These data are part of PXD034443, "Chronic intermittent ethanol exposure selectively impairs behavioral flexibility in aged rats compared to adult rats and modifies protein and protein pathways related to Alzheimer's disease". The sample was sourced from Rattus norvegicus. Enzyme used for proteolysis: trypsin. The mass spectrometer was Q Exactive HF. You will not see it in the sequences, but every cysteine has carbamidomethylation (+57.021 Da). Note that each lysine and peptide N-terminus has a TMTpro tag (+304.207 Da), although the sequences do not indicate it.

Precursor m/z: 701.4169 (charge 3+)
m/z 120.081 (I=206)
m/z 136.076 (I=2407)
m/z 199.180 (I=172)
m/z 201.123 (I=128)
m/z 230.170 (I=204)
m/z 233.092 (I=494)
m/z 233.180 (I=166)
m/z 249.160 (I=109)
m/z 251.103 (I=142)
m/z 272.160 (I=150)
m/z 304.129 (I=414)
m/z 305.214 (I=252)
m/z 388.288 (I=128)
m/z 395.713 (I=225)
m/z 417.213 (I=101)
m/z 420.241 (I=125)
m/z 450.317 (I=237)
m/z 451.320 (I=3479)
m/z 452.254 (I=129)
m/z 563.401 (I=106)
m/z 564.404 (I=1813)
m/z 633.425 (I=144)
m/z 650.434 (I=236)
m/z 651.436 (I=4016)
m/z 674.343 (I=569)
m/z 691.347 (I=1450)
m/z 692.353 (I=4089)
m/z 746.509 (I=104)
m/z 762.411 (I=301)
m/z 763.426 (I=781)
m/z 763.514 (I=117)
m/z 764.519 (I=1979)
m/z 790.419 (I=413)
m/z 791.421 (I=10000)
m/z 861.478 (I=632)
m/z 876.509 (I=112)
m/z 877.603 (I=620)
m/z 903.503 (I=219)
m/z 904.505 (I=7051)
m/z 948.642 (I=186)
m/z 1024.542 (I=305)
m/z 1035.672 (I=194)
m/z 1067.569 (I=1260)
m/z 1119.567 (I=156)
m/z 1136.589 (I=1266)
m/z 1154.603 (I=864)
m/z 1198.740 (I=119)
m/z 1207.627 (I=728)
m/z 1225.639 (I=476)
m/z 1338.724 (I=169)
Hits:
- DGTNVLYSALISLK [0.99]
Elemental formula: C83[13C]14H162N18[15N]4O28
Intensity explained: 88%
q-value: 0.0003
Protein: DnaJ heat shock protein family (Hsp40) member B5 (Dnajb5, A0A0G2K9H9)
Position in protein: 329-342
Organism: Rattus norvegicus
Precursor neutral mass: 2101.229 Da
Order taken from the database: G2-N4
Ion assignments:
* 451.32 = y1
* 564.40 = y2
* 651.44 = y3
* 764.52 = y4
* 877.60 = y5
* 948.64 = y6
* 1035.67 = y7
* 1198.74 = y8
* 420.24 = b1
* 692.35 = b4
* 791.42 = b5
* 904.51 = b6
* 1067.57 = b7
* 1154.60 = b8
* 1225.64 = b9
* 1338.72 = b10
* 633.43 = y3-H2O
* 746.51 = y4-H2O
* 674.34 = b4-H2O
* 1136.59 = b8-H2O
* 1207.63 = b9-H2O
* 763.43 = a5
* 876.51 = a6
* 201.12 = internal IS
* 233.09 = internal YS-H2O
* 251.10 = internal YS
* 272.16 = internal SAL
* 136.08 = imm(Y)
* 305.21 = intact tag